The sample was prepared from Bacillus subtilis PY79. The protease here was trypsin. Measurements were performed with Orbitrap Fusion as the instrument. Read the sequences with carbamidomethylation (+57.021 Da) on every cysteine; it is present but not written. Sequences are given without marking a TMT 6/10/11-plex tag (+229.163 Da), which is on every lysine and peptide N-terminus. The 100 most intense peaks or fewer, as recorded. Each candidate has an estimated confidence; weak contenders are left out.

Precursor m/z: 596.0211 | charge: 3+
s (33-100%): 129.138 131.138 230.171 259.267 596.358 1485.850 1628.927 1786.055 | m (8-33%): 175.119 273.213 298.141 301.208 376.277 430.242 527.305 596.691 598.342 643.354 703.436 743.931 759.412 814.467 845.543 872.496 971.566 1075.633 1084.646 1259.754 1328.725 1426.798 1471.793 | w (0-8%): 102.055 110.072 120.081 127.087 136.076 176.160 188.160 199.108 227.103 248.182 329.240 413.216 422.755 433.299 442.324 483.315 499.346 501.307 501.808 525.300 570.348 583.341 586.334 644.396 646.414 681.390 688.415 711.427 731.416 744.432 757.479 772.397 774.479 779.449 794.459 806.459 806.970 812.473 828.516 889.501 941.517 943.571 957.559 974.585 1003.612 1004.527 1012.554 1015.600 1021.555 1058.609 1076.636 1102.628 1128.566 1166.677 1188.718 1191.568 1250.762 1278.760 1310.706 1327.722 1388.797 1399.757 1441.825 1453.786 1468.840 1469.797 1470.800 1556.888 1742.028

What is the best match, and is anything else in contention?
APEAITEALKER
Chance of being right: 0.99

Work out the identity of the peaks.
E immonium 102.055, reporter 129.138, reporter 131.138, y1 175.119, intact tag 230.171, a1 273.213, internal PEA 298.141, b1 301.208, b3 527.305, a4 570.348, b4 598.342, y3-NH3 644.396, b5 711.427, y4-NH3 757.479, b6-H2O 794.459, b6 812.473, y5-NH3 828.516, y5 845.543, b7 941.517, y6-NH3 957.559, y6 974.585, b8 1012.554, y7-NH3 1058.609, y7 1075.633, y7 iso1 1076.636, y8 1188.718, y9 1259.754, y10 1388.797, y11 1485.850, prec 1786.055

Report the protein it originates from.
Cystathionine beta-lyase PatB (patB, Q08432), residues 41 to 52.

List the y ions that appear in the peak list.
y1, y5, y6, y7, y8, y9, y10 and y11.

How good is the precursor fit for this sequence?
The m/z should be 596.0207 in theory, so the error is +0.7 ppm.

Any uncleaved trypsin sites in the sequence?
The enzyme failed to cut after K10, giving a count of 1.